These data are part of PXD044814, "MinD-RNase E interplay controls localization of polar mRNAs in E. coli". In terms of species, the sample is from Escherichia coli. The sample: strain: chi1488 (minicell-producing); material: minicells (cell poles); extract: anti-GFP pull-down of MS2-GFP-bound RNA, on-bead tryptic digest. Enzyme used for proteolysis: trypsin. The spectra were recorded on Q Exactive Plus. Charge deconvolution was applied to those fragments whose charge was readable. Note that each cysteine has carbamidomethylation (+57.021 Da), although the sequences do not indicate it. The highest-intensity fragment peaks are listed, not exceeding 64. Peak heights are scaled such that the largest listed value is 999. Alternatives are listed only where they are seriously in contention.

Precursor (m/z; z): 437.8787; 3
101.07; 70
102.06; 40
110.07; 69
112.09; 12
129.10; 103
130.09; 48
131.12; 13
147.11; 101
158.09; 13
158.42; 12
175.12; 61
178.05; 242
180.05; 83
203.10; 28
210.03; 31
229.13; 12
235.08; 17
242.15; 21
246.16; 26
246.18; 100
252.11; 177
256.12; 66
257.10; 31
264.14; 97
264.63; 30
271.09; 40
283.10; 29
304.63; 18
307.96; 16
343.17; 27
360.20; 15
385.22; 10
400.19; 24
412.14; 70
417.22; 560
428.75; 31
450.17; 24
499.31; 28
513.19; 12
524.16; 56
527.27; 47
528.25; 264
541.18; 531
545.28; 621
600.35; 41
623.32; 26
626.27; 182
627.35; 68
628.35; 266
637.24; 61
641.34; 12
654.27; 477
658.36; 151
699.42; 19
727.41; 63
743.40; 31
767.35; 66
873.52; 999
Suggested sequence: NHCEILQGNAR
Assignment confidence: 99%
Modifications: only the fixed ones; Precursor mass error: -0.5 ppm; From protein: Soluble pyridine nucleotide transhydrogenase (sthA, Q8X727); Neutral mass: 1310.614 Da; Stretches of unproven order: N1-H2
Peak assignments: {"545.28": "y5", "417.22": "y4", "541.18": "b4", "654.27": "b5", "528.25": "y5-NH3", "626.27": "a5", "252.11": "b2", "658.36": "y6", "101.07": "imm. Q", "412.14": "b3", "110.07": "imm. H", "767.35": "b6", "637.24": "b5-NH3", "175.12": "y1", "524.16": "b4-NH3", "102.06": "imm. E", "271.09": "b4 2+", "264.63": "y5-NH3 2+", "343.17": "y3-NH3", "246.16": "y2", "400.19": "y4-NH3", "242.15": "internal-LQ", "235.08": "b2-NH3", "360.20": "y3", "158.09": "y1-NH3", "112.09": "imm. R-NH3", "513.19": "a4", "641.34": "y6-NH3", "229.13": "y2-NH3"}